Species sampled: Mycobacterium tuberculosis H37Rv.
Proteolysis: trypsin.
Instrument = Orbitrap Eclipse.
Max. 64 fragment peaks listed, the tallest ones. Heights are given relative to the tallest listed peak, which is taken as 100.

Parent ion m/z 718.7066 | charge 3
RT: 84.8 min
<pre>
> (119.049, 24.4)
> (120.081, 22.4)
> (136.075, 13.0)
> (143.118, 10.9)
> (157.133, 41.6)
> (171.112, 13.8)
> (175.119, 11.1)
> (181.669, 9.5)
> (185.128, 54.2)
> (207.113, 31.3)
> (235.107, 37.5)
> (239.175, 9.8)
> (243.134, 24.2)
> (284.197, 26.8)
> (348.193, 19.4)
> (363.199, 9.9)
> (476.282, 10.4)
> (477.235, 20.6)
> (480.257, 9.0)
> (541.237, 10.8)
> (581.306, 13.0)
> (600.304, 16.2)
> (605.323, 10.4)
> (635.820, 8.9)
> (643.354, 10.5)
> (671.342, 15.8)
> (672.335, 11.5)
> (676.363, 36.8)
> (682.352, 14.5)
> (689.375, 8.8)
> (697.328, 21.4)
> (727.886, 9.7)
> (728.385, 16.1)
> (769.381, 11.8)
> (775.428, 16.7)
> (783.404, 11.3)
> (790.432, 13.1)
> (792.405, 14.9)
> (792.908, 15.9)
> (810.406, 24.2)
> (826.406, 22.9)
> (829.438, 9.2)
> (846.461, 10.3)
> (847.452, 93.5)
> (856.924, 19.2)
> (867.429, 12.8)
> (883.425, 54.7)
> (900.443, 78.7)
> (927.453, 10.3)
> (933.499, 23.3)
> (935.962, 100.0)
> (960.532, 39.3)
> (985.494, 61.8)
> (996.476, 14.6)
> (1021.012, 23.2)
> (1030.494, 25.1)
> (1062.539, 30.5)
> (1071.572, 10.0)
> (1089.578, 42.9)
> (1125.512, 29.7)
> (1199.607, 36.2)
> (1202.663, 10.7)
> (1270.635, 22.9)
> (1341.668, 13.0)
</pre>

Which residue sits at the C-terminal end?
Residue: arginine (R).

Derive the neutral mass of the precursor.
2153.098 Da, the result of (m/z minus 1.00728) times 3.

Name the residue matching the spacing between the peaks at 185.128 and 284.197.
The separation is 99.069, consistent with valine (V) at residue mass 99.068.

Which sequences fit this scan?
1. LAVASEELAAHESAVAELSTR, probability 0.99

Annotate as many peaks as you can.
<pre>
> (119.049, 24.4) [?]
> (120.081, 22.4) [?]
> (136.075, 13.0) [?]
> (143.118, 10.9) [int(AV-CO)]
> (157.133, 41.6) [a2]
> (171.112, 13.8) [int(AV)]
> (175.119, 11.1) [y1]
> (181.669, 9.5) [?]
> (185.128, 54.2) [b2]
> (207.113, 31.3) [?]
> (235.107, 37.5) [?]
> (239.175, 9.8) [?]
> (243.134, 24.2) [int(EL)]
> (284.197, 26.8) [b3]
> (348.193, 19.4) [?]
> (363.199, 9.9) [y3]
> (476.282, 10.4) [y4]
> (477.235, 20.6) [?]
> (480.257, 9.0) [?]
> (541.237, 10.8) [?]
> (581.306, 13.0) [?]
> (600.304, 16.2) [y11²⁺]
> (605.323, 10.4) [y5]
> (635.820, 8.9) [y12²⁺]
> (643.354, 10.5) [?]
> (671.342, 15.8) [y13²⁺]
> (672.335, 11.5) [?]
> (676.363, 36.8) [y6]
> (682.352, 14.5) [?]
> (689.375, 8.8) [?]
> (697.328, 21.4) [?]
> (727.886, 9.7) [y14²⁺]
> (728.385, 16.1) [y14²⁺+i]
> (769.381, 11.8) [?]
> (775.428, 16.7) [y7]
> (783.404, 11.3) [y15-H2O²⁺]
> (790.432, 13.1) [?]
> (792.405, 14.9) [y15²⁺]
> (792.908, 15.9) [y15²⁺+i]
> (810.406, 24.2) [?]
> (826.406, 22.9) [?]
> (829.438, 9.2) [y8-NH3]
> (846.461, 10.3) [y8]
> (847.452, 93.5) [?]
> (856.924, 19.2) [y16²⁺]
> (867.429, 12.8) [?]
> (883.425, 54.7) [?]
> (900.443, 78.7) [y17²⁺]
> (927.453, 10.3) [y18-NH3²⁺]
> (933.499, 23.3) [y9]
> (935.962, 100.0) [y18²⁺]
> (960.532, 39.3) [?]
> (985.494, 61.8) [y19²⁺]
> (996.476, 14.6) [?]
> (1021.012, 23.2) [y20²⁺]
> (1030.494, 25.1) [?]
> (1062.539, 30.5) [y10]
> (1071.572, 10.0) [?]
> (1089.578, 42.9) [?]
> (1125.512, 29.7) [?]
> (1199.607, 36.2) [y11]
> (1202.663, 10.7) [?]
> (1270.635, 22.9) [y12]
> (1341.668, 13.0) [y13]
</pre>
Apparently also in the isolation window: DRPGDGVLGEEFGGSTTFTGR, charge 3, m/z 719.01; its peaks: 480.257: y4; 541.237: b5; 581.306: y5; 682.352: y6; 697.328: b7; 769.381: y7; 810.406: b8; 826.406: y8; 867.429: b9; 883.425: y9; 996.476: b10; 1030.494: y10; 1125.512: b11